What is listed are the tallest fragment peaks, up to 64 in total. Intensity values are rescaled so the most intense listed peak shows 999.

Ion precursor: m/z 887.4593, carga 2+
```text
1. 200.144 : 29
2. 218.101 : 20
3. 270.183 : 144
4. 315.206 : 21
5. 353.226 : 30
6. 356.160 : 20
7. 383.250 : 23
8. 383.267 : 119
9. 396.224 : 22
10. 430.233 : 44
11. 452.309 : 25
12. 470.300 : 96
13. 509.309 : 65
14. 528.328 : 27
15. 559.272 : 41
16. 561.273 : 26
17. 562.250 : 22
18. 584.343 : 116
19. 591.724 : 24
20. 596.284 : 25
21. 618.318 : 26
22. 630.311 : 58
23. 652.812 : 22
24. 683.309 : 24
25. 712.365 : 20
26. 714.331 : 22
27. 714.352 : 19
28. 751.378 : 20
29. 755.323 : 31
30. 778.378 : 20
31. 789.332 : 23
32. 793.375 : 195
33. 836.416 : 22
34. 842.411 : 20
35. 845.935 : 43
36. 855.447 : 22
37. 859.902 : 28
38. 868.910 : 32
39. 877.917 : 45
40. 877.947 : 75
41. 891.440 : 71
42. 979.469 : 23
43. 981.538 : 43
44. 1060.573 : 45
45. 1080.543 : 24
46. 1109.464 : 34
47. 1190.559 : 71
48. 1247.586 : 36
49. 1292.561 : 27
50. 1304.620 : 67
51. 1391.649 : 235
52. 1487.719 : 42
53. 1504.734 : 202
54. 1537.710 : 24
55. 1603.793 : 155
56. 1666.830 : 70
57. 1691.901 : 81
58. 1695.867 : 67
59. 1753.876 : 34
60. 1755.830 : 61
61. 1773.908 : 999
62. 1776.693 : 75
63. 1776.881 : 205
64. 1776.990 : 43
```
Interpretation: AVVISGGPNSVYAEDAPK
P(correct): 99%
Modifications: none; Chemical formula: C78H124N20O27; Backbone bonds with an ion: 12 of 17; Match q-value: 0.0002; Measured neutral mass: 1772.904 Da; Stretches of unproven order: A1-V2, P8-N9, S10-V11, A16-K18
Matched peaks: {"1773.908": "p", "1391.649": "y(14)", "1504.734": "y(15)", "793.375": "y(7)", "1603.793": "y(16)", "270.183": "b(3)", "383.267": "b(4)", "584.343": "b(7)", "470.300": "b(5)", "1190.559": "y(11)", "1304.620": "y(13)", "509.309": "b(6)-18", "630.311": "y(6)", "430.233": "y(4)", "981.538": "b(11)", "1487.719": "y(15)-17", "559.272": "y(5)", "1247.586": "y(12)", "979.469": "y(9)", "652.812": "y(13)(2+)", "315.206": "y(3)", "356.160": "internal GPNS"}

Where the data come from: Proteolytic enzyme: trypsin. Instrument for these spectra: timsTOF Pro.